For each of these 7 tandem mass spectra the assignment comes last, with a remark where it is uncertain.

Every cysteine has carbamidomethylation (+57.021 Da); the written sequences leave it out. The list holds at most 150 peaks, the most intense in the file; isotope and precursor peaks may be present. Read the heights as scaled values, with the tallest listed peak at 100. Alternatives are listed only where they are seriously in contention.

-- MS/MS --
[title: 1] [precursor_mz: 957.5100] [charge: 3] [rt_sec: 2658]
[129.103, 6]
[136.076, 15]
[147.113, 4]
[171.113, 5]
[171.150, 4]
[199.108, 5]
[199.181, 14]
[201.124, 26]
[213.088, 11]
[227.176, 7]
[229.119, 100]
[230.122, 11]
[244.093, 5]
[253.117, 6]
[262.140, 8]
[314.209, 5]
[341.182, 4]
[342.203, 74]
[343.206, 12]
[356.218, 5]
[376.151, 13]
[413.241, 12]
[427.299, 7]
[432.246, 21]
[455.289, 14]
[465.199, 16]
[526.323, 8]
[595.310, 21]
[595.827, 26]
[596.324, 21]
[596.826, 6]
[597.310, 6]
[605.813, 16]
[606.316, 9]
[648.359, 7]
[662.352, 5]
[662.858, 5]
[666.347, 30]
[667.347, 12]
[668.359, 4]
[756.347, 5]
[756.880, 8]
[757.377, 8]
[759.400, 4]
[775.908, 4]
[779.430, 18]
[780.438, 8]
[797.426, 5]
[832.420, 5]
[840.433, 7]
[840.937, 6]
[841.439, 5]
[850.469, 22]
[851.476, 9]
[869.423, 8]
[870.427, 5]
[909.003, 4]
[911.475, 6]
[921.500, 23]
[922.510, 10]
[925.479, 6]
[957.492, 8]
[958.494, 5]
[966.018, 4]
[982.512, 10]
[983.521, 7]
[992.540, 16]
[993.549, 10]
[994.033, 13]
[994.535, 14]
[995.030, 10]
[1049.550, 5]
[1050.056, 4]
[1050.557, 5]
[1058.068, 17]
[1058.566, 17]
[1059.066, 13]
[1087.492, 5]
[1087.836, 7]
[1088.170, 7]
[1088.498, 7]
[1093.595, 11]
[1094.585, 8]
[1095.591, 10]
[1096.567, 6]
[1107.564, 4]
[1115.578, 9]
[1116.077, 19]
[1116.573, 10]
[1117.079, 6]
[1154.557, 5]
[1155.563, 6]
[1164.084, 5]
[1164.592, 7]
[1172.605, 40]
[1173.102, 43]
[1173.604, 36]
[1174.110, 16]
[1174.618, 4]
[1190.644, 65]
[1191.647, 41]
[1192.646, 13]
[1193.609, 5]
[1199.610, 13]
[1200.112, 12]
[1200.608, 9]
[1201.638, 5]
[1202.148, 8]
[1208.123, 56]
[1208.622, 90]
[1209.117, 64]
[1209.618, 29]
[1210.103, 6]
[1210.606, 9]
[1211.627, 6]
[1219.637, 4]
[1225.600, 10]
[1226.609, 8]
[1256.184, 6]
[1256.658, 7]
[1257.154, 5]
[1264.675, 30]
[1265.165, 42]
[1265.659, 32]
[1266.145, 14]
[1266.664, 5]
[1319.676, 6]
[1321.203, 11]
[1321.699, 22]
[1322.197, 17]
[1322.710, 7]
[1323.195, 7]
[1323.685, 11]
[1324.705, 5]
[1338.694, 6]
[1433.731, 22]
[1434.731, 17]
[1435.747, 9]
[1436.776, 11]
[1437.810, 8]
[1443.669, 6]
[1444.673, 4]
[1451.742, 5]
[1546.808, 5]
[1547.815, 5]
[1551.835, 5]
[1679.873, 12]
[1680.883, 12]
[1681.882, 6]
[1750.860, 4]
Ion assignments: 147.11 (y1), 262.14 (y2), 432.25 (y4), 595.31 (y5), 666.35 (y6), 779.43 (y7), 850.47 (y8), 921.50 (y9), 992.54 (y10), 1093.60 (y11), 1190.64 (y12), 595.83 (y12^2+), 1319.68 (y13), 1433.73 (y14), 1546.81 (y15), 244.09 (b3), 662.86 (b13^2+), 1437.81 (b14), 129.10 (y1-H2O), 1094.59 (b22-NH3^2+), 1211.63 (b24-NH3^2+), 341.18 (internal PTAA), 136.08 (imm Y), 596.32 (y12^2+ M+1), 596.83 (y12^2+ M+2), 667.35 (y6 M+1), 780.44 (y7 M+1), 851.48 (y8 M+1), 922.51 (y9 M+1), 993.55 (y10 M+1), 1191.65 (y12 M+1), 1192.65 (y12 M+2), 1434.73 (y14 M+1), 1547.82 (y15 M+1)
Candidate sequences:
1. DAGQISGLN(+0.98)VLRVINEPTAAALAYGLDK - 55%
2. DAGQ(+0.98)ISGLNVLRVINEPTAAALAYGLDK - 40%
Source protein: Stress-70 protein, mitochondrial (HSPA9, P38646)
Location: 207-234
Observed mass: 2869.508 Da

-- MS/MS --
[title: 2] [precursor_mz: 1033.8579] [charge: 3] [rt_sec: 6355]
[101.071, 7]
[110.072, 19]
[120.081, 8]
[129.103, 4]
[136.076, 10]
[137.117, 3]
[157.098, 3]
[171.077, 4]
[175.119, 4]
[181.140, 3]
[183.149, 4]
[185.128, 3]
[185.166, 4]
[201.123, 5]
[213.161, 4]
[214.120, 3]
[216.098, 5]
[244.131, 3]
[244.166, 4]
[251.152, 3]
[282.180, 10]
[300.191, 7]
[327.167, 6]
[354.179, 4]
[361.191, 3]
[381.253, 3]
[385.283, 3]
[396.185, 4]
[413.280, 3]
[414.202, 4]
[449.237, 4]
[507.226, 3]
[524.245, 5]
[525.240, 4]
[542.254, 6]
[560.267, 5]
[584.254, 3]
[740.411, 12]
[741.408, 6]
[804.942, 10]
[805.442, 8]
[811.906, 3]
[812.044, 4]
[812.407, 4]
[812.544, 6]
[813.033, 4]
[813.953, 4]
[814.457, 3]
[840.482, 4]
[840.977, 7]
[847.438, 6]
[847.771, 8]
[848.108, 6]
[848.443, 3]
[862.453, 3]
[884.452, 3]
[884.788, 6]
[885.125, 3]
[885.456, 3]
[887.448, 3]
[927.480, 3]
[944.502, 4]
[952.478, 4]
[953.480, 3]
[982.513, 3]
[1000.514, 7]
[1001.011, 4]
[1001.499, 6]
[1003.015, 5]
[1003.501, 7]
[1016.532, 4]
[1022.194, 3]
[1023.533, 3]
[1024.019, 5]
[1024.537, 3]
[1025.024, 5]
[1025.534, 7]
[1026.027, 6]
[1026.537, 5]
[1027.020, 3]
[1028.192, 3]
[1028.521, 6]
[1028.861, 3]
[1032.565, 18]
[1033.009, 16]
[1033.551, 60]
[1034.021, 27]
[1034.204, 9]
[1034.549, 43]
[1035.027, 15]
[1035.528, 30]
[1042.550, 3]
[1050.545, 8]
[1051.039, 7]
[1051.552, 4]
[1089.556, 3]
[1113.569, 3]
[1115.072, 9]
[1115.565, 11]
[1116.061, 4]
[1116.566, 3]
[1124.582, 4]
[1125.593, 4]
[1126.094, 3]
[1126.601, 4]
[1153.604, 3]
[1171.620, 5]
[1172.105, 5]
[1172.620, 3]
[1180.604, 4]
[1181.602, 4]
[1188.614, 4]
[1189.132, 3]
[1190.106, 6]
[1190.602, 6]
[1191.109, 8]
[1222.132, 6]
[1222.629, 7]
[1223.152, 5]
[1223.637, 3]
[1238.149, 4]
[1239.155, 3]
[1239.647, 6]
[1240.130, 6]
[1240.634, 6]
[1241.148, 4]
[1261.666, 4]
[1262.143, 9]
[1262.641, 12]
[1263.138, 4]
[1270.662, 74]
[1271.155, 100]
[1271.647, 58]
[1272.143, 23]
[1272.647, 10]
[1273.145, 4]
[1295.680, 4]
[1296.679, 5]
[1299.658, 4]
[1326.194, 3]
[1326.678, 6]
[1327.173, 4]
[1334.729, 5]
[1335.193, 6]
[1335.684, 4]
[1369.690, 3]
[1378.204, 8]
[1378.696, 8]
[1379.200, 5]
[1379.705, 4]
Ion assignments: 175.12 (y1), 740.41 (y6), 952.48 (y8), 1089.56 (y9), 804.94 (y13^2+), 862.45 (y14^2+), 1050.55 (y17^2+), 1115.07 (y18^2+), 1171.62 (y19^2+), 1222.13 (y20^2+), 1270.66 (y21^2+), 1378.20 (y23^2+), 157.10 (b2), 244.13 (b3), 560.27 (b6), 1000.51 (b10), 1180.60 (b21^2+), 1261.67 (y21-H2O^2+), 1262.14 (y21-NH3^2+), 1326.19 (y22-NH3^2+), 1369.69 (y23-NH3^2+), 327.17 (b4-H2O), 414.20 (b5-H2O), 542.25 (b6-H2O), 129.10 (a2), 1028.19 (precursor-NH3^3+), 185.13 (internal LA), 216.10 (internal SQ), 251.15 (internal LH), 101.07 (imm Q), 110.07 (imm H), 120.08 (imm F), 136.08 (imm Y), 741.41 (y6 M+1), 805.44 (y13^2+ M+1), 953.48 (y8 M+1), 1028.52 (precursor-NH3^3+ M+1), 1028.86 (precursor-NH3^3+ M+2), 1051.04 (y17^2+ M+1), 1115.57 (y18^2+ M+1), 1116.06 (y18^2+ M+2), 1116.57 (y18^2+ M+3), 1222.63 (y20^2+ M+1), 1262.64 (y21-NH3^2+ M+1), 1263.14 (y21-NH3^2+ M+2), 1271.16 (y21^2+ M+1), 1271.65 (y21^2+ M+2), 1272.14 (y21^2+ M+3), 1378.70 (y23^2+ M+1), 1379.20 (y23^2+ M+2), 1379.71 (y23^2+ M+3)
Candidate sequences:
1. VGSTSQPTLETFQDLLHRHPDAFYLAR - 99%
Calculated monoisotopic mass: 3098.5574 Da
Intensity explained: 46%
Source protein: Microspherule protein 1 (MCRS1, Q96EZ8)
Location: 220-246
Observed mass: 3098.552 Da

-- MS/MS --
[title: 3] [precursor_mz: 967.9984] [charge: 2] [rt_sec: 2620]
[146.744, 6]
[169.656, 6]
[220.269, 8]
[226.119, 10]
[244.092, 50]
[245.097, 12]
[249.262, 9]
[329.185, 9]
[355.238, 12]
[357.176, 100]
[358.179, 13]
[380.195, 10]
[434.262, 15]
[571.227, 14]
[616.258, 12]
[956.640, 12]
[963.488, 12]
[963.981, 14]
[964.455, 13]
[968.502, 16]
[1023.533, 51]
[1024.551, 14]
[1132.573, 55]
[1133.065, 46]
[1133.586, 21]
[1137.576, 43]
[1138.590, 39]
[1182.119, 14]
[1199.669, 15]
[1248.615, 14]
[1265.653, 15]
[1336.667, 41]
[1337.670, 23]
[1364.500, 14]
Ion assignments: 434.26 (y4), 1023.53 (y9), 1137.58 (y10), 1336.67 (y12), 244.09 (b2), 357.18 (b3), 1248.62 (y11-NH3), 329.19 (a3), 245.10 (b2 M+1), 358.18 (b3 M+1), 1337.67 (y12 M+1)
Candidate sequences:
1. NELLQAQNPSELYLSSK via the M+1 peak - 90%
Calculated monoisotopic mass: 1932.9793 Da
Intensity explained: 49%
Source protein: BAG family molecular chaperone regulator 5 (BAG5, Q9UL15)
Location: 291-307
Observed mass: 1933.982 Da (M+1 peak)

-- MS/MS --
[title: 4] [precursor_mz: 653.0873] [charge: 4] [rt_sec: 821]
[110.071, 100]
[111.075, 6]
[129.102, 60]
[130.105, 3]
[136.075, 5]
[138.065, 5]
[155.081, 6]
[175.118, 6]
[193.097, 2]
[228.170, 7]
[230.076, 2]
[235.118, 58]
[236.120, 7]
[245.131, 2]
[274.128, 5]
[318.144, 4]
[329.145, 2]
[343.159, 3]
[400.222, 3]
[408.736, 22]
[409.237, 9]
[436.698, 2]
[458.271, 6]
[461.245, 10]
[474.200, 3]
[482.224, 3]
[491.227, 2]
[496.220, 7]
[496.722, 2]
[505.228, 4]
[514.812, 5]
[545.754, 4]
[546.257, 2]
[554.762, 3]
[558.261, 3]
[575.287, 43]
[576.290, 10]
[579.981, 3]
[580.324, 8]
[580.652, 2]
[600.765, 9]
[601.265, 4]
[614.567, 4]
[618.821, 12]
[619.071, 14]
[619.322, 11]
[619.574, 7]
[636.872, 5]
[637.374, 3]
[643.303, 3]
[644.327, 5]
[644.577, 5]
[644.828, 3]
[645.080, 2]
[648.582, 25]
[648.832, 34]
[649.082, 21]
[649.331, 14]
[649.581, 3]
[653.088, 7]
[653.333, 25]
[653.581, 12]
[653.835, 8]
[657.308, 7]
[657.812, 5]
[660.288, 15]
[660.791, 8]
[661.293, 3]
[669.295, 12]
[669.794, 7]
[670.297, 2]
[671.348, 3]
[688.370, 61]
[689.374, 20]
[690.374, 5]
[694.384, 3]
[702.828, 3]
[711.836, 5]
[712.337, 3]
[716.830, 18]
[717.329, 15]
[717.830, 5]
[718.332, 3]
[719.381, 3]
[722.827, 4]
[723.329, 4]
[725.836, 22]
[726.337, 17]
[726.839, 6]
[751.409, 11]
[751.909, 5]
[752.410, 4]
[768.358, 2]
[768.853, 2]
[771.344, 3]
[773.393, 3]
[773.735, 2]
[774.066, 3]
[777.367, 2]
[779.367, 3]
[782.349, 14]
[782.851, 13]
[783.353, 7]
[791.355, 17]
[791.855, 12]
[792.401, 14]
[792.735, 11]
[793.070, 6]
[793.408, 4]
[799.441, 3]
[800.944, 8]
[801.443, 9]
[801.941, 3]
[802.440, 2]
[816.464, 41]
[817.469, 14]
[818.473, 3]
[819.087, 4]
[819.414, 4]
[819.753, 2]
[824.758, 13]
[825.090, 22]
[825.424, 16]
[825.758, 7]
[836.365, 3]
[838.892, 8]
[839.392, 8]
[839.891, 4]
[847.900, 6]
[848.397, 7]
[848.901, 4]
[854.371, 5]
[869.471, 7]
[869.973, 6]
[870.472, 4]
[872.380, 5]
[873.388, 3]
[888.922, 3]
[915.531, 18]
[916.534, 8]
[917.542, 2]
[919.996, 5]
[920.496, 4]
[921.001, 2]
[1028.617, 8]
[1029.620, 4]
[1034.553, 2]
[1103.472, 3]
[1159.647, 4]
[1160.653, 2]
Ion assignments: 175.12 (y1), 461.25 (y4), 575.29 (y5), 688.37 (y6), 816.46 (y7), 408.74 (y7^2+), 915.53 (y8), 458.27 (y8^2+), 1028.62 (y9), 514.81 (y9^2+), 1159.65 (y10), 580.32 (y10^2+), 636.87 (y11^2+), 694.38 (y12^2+), 751.41 (y13^2+), 800.94 (y14^2+), 869.47 (y15^2+), 579.98 (y15^3+), 920.00 (y16^2+), 1034.55 (y18^2+), 773.39 (y20^3+), 792.40 (y21^3+), 824.76 (y22^3+), 618.82 (y22^4+), 235.12 (b2), 771.34 (b7), 872.38 (b8), 436.70 (b8^2+), 505.23 (b9^2+), 554.76 (b10^2+), 669.30 (b12^2+), 725.84 (b13^2+), 791.36 (b14^2+), 847.90 (b15^2+), 558.26 (y5-NH3), 671.35 (y6-NH3), 799.44 (y7-NH3), 400.22 (y7-NH3^2+), 274.13 (b3-H2O), 854.37 (b8-H2O), 496.22 (b9-H2O^2+), 545.75 (b10-H2O^2+), 660.29 (b12-H2O^2+), 716.83 (b13-H2O^2+), 782.35 (b14-H2O^2+), 838.89 (b15-H2O^2+), 888.92 (b16-NH3^2+), 648.58 (precursor-H2O^4+), 648.83 (precursor-NH3^4+), 653.09 (precursor^4+), 155.08 (internal PG), 228.17 (internal VK), 230.08 (internal ND), 245.13 (internal LM), 318.14 (internal PGY), 329.15 (internal VND), 343.16 (internal NDL), 474.20 (internal NDLM), 110.07 (imm H), 136.08 (imm Y), 111.08 (imm H M+1), 236.12 (b2 M+1), 409.24 (y7^2+ M+1), 496.72 (b9-H2O^2+ M+1), 546.26 (b10-H2O^2+ M+1), 576.29 (y5 M+1), 619.07 (y22^4+ M+1), 619.32 (y22^4+ M+2), 619.57 (y22^4+ M+3), 637.37 (y11^2+ M+1), 649.08 (precursor-NH3^4+ M+1), 649.33 (precursor-NH3^4+ M+2), 649.58 (precursor-NH3^4+ M+3), 660.79 (b12-H2O^2+ M+1), 661.29 (b12-H2O^2+ M+2), 669.79 (b12^2+ M+1), 670.30 (b12^2+ M+2), 689.37 (y6 M+1), 690.37 (y6 M+2), 717.33 (b13-H2O^2+ M+1), 717.83 (b13-H2O^2+ M+2), 718.33 (b13-H2O^2+ M+3), 726.34 (b13^2+ M+1), 726.84 (b13^2+ M+2), 751.91 (y13^2+ M+1), 752.41 (y13^2+ M+2), 782.85 (b14-H2O^2+ M+1), 783.35 (b14-H2O^2+ M+2), 791.86 (b14^2+ M+1), 792.74 (y21^3+ M+1), 793.07 (y21^3+ M+2), 793.41 (y21^3+ M+3), 801.44 (y14^2+ M+1), 801.94 (y14^2+ M+2), 802.44 (y14^2+ M+3), 817.47 (y7 M+1), 818.47 (y7 M+2), 825.09 (y22^3+ M+1), 825.42 (y22^3+ M+2), 825.76 (y22^3+ M+3), 839.39 (b15-H2O^2+ M+1), 839.89 (b15-H2O^2+ M+2), 848.40 (b15^2+ M+1), 848.90 (b15^2+ M+2), 869.97 (y15^2+ M+1), 870.47 (y15^2+ M+2), 873.39 (b8 M+1), 916.53 (y8 M+1), 917.54 (y8 M+2), 920.50 (y16^2+ M+1), 921.00 (y16^2+ M+2), 1029.62 (y9 M+1), 1160.65 (y10 M+1)
Candidate sequences:
1. HPGYSTQTHVNDLMLVKLNSQAR - 99%
Calculated monoisotopic mass: 2608.3180 Da
Intensity explained: 83%
Source protein: Kallikrein-7 (KLK7, P49862)
Location: 101-123
Observed mass: 2608.320 Da

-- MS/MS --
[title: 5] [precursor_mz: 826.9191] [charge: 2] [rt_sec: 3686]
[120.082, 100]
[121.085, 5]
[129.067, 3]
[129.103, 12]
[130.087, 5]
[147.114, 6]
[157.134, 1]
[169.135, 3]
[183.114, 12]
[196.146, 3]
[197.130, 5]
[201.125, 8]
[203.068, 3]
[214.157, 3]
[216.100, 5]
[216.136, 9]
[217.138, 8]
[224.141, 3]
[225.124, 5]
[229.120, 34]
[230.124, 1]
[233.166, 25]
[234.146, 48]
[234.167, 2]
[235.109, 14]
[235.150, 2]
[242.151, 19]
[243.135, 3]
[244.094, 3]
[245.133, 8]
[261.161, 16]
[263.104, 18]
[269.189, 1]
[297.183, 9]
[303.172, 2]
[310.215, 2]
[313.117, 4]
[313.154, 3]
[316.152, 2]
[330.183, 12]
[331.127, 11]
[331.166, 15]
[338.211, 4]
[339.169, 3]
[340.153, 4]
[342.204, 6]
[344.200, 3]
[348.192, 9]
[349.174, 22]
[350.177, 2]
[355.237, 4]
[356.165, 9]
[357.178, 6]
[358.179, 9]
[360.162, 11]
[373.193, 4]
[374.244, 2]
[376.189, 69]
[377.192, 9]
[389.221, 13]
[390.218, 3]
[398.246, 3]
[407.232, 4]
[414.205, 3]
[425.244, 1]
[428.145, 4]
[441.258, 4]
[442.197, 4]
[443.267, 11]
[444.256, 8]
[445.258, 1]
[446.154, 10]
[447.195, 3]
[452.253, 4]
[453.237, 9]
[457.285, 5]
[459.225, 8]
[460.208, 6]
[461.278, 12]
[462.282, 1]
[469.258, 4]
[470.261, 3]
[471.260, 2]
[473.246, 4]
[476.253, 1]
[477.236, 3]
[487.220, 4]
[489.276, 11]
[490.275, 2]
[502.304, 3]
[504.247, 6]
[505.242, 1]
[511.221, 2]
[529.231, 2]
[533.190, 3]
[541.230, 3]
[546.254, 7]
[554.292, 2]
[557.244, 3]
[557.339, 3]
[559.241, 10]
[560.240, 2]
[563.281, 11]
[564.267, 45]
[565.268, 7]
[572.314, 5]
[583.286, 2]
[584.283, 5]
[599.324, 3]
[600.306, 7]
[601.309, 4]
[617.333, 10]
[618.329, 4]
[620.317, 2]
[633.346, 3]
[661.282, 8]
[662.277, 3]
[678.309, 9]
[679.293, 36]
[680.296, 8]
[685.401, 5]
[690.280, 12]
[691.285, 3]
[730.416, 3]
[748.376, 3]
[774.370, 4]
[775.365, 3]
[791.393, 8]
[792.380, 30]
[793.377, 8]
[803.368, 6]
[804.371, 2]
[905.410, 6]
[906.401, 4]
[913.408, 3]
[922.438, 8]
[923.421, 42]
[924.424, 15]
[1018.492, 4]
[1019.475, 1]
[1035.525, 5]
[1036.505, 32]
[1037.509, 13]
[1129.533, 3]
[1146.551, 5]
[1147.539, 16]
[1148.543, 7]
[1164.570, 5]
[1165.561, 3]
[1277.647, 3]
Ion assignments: 147.11 (y1), 234.15 (y2), 349.17 (y3), 477.24 (y4), 564.27 (y5), 679.29 (y6), 792.38 (y7), 923.42 (y8), 1036.51 (y9), 1164.57 (y10), 1277.65 (y11), 229.12 (b2), 376.19 (b3), 489.28 (b4), 617.33 (b5), 730.42 (b6), 129.10 (y1-H2O), 130.09 (y1-NH3), 216.14 (y2-H2O), 331.17 (y3-H2O), 459.23 (y4-H2O), 460.21 (y4-NH3), 546.25 (y5-H2O), 661.28 (y6-H2O), 774.37 (y7-H2O), 905.41 (y8-H2O), 906.40 (y8-NH3), 1018.49 (y9-H2O), 1019.48 (y9-NH3), 1146.55 (y10-H2O), 1147.54 (y10-NH3), 358.18 (b3-H2O), 599.32 (b5-H2O), 600.31 (b5-NH3), 201.13 (a2), 348.19 (a3), 461.28 (a4), 203.07 (internal DS), 214.16 (internal LQ-CO), 216.10 (internal SQ), 217.14 (internal LM-CO), 233.17 (internal FL-CO), 235.11 (internal DF-CO), 242.15 (internal LQ), 244.09 (internal QN(+0.98)), 245.13 (internal LM), 261.16 (internal FL), 263.10 (internal DF), 313.12 (internal DSQ-H2O), 316.15 (internal IDS), 331.13 (internal DSQ), 355.24 (internal LQL), 360.16 (internal MID), 373.19 (internal QLM), 389.22 (internal FLQ), 446.15 (internal DSQN(+0.98)), 447.20 (internal MIDS), 473.25 (internal LMID), 502.30 (internal FLQL), 504.25 (internal DFLQ), 120.08 (imm F), 121.09 (imm F M+1), 230.12 (b2 M+1), 235.15 (y2 M+1), 350.18 (y3 M+1), 377.19 (b3 M+1), 462.28 (a4 M+1), 490.28 (b4 M+1), 565.27 (y5 M+1), 601.31 (b5-NH3 M+1), 680.30 (y6 M+1), 793.38 (y7 M+1), 924.42 (y8 M+1), 1037.51 (y9 M+1), 1148.54 (y10-NH3 M+1)
Candidate sequences:
1. LDFLQLMIDSQN(+0.98)SK - 95%
2. LDFLQLMIDSQ(+0.98)NSK - 5%
Calculated monoisotopic mass: 1651.8127 Da
Intensity explained: 74%
Source protein: Cytochrome P450 3A5 (CYP3A5, P20815)
Location: 269-282
Observed mass: 1651.824 Da

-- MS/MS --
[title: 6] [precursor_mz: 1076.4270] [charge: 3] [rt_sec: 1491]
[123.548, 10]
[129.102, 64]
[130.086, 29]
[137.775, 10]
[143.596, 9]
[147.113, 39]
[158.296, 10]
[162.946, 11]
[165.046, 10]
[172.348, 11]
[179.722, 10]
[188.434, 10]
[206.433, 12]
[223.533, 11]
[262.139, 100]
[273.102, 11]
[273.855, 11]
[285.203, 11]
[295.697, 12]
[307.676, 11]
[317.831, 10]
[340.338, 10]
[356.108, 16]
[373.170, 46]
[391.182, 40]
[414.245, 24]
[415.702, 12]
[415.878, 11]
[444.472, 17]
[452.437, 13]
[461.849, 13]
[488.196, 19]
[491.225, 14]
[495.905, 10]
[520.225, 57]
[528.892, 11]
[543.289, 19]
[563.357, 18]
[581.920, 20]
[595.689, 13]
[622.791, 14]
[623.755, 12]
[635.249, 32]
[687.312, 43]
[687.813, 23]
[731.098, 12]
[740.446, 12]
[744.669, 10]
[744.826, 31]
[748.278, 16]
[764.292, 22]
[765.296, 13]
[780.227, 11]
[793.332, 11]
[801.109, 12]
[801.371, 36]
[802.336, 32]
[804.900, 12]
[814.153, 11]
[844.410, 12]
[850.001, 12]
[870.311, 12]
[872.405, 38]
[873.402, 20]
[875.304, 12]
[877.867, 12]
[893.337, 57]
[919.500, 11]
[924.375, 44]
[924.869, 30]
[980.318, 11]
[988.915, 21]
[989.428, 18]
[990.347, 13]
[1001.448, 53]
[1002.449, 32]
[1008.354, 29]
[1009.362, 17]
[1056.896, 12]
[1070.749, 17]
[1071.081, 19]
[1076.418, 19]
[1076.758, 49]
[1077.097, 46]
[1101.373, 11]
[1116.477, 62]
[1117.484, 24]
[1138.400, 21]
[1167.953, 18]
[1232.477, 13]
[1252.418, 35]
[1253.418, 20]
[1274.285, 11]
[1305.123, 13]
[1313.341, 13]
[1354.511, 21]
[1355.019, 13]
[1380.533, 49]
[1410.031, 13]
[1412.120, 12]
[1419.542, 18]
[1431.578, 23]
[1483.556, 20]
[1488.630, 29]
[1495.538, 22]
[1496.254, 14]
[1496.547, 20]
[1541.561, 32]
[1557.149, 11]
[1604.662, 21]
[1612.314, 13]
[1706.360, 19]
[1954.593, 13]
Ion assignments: 147.11 (y1), 262.14 (y2), 391.18 (y3), 520.23 (y4), 635.25 (y5), 764.29 (y6), 893.34 (y7), 1008.35 (y8), 1252.42 (y10), 1380.53 (y11), 1495.54 (y12), 748.28 (y12^2+), 870.31 (y14^2+), 285.20 (b2), 414.25 (b3), 543.29 (b4), 801.37 (b6), 872.41 (b7), 1001.45 (b8), 1116.48 (b9), 622.79 (b10^2+), 687.31 (b11^2+), 1488.63 (b12), 744.83 (b12^2+), 802.34 (b13^2+), 924.38 (b15^2+), 1167.95 (b19^2+), 1232.48 (b20^2+), 1354.51 (b22^2+), 1483.56 (b24^2+), 129.10 (y1-H2O), 130.09 (y1-NH3), 373.17 (y3-H2O), 990.35 (y8-H2O), 793.33 (b13-H2O^2+), 1410.03 (b23-H2O^2+), 844.41 (a7), 1070.75 (precursor-NH3^3+), 1076.42 (precursor^3+), 488.20 (internal DKED), 687.81 (b11^2+ M+1), 765.30 (y6 M+1), 873.40 (b7 M+1), 924.87 (b15^2+ M+1), 1002.45 (b8 M+1), 1009.36 (y8 M+1), 1071.08 (precursor-NH3^3+ M+1), 1076.76 (precursor^3+ M+1), 1077.10 (precursor^3+ M+2), 1117.48 (b9 M+1), 1253.42 (y10 M+1), 1355.02 (b22^2+ M+1), 1496.55 (y12 M+1)
Candidate sequences:
1. RKEEEEAEDKEDDEDKDEDEEDEEDK - 99%
Calculated monoisotopic mass: 3226.2553 Da
Intensity explained: 67%
Source protein: Calreticulin (CALR, P27797)
Location: 376-401
Observed mass: 3226.259 Da

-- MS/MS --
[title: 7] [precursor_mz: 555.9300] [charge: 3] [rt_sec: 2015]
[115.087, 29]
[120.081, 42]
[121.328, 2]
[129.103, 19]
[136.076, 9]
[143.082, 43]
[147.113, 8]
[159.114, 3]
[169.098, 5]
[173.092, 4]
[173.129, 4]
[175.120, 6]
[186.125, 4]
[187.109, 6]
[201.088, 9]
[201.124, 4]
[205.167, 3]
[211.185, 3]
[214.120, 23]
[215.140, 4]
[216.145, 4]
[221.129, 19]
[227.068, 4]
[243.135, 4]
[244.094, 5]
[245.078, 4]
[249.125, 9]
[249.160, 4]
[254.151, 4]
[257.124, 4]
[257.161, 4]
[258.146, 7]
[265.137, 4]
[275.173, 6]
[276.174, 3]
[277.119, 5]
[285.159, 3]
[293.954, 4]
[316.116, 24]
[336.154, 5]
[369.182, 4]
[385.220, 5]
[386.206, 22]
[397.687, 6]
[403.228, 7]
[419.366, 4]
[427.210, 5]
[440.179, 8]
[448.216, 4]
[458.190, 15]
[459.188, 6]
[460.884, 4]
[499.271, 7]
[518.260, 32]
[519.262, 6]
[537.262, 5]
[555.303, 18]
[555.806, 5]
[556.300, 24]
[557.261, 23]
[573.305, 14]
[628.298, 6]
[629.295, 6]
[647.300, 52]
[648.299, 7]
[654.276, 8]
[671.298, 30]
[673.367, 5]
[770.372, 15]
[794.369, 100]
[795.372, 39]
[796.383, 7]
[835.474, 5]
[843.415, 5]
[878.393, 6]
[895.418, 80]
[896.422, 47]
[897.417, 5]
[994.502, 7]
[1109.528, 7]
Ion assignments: 147.11 (y1), 275.17 (y2), 403.23 (y3), 518.26 (y4), 647.30 (y5), 794.37 (y6), 397.69 (y6^2+), 895.42 (y7), 448.22 (y7^2+), 994.50 (y8), 143.08 (b2), 214.12 (b3), 458.19 (b5), 671.30 (b7), 770.37 (b8), 129.10 (y1-H2O), 257.16 (y2-H2O), 258.15 (y2-NH3), 385.22 (y3-H2O), 386.21 (y3-NH3), 629.30 (y5-H2O), 878.39 (y7-NH3), 440.18 (b5-H2O), 654.28 (b7-NH3), 115.09 (a2), 186.13 (a3), 173.09 (internal AE-CO), 173.13 (internal VT-CO), 201.09 (internal AE), 201.12 (internal VT), 221.13 (internal TF-CO), 227.07 (internal ED-H2O), 244.09 (internal DQ), 245.08 (internal ED), 249.13 (internal TF), 257.12 (internal QQ), 277.12 (internal FE), 316.12 (internal AED), 120.08 (imm F), 519.26 (y4 M+1), 648.30 (y5 M+1), 795.37 (y6 M+1), 896.42 (y7 M+1), 897.42 (y7 M+2)
Candidate sequences:
1. AAAEDVNVTFEDQQK via the M+1 peak - 90%
Calculated monoisotopic mass: 1663.7689 Da
Intensity explained: 77%
Source protein: Prefoldin subunit 4 (PFDN4, Q9NQP4)
Location: 8-22
Observed mass: 1664.768 Da (M+1 peak)

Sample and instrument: This one is from Homo sapiens. Digestion was done with trypsin. The fragments were produced by HCD.